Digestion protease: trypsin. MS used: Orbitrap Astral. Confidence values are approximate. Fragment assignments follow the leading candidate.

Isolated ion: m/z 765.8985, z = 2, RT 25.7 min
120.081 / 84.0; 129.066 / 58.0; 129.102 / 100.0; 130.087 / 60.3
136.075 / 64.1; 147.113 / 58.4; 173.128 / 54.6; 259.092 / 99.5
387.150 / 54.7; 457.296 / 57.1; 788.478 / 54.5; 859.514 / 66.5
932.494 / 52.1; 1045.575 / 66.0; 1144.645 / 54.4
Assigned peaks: y1 +K (147.113), y8 (932.494), y9 +L (1045.575), y10 +V (1144.645), b2 +GA (129.066), b4 +EE (387.150), y1-H2O (129.102), y1-NH3 (130.087), int EE (259.092)
Peptide candidates:
* GAEEVLVESELVEK: fairly high
PTMs: none
Chemical formula: C66H111N15O26
Share of listed intensity explained: 61%
Observed mass: 1529.782 Da
Residues whose order the peaks leave open: G1-A2, V7-E13